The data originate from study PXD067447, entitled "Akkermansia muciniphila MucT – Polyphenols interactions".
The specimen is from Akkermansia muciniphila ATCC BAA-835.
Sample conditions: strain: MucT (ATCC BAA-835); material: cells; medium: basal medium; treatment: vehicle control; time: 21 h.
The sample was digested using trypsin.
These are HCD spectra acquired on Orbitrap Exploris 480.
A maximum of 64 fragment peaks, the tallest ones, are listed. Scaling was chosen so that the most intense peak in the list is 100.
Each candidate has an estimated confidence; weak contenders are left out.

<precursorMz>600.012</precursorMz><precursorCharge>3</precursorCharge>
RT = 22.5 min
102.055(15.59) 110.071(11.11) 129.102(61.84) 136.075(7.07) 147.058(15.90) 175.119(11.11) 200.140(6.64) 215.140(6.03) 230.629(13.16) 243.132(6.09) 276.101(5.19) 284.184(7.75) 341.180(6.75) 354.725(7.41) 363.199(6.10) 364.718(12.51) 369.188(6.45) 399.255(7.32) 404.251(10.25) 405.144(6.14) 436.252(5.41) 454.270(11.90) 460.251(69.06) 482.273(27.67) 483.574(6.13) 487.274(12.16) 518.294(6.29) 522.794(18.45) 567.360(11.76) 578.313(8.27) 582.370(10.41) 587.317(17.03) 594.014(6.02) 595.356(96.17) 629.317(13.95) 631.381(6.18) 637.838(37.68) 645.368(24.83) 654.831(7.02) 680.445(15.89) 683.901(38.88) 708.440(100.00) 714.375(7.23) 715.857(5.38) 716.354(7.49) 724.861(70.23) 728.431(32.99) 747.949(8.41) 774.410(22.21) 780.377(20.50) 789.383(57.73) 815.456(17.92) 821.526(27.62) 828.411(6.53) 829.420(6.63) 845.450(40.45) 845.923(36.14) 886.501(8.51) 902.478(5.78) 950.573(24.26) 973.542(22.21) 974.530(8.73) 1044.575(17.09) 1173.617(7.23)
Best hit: LRDKLGAASASPLETLR, probability 99%
Intensity explained: 17%
Backbone bonds with an ion: 8 of 16
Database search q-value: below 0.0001
Protein match: Two component transcriptional regulator, winged helix family (Amuc_1728, B2UMJ0)
Assigned peaks: immonium E 102.06 | y1 175.12 | y6^2+ 364.72 | b8-18^2+ 404.25 | y9^2+ 487.27 | y4 518.29 | y10^2+ 522.79 | y12-17^2+ 578.31 | precursor-18^3+ 594.01 | y5 631.38 | y6 728.43 | y7 815.46 | y8 886.50 | y9 973.54 | y10 1044.58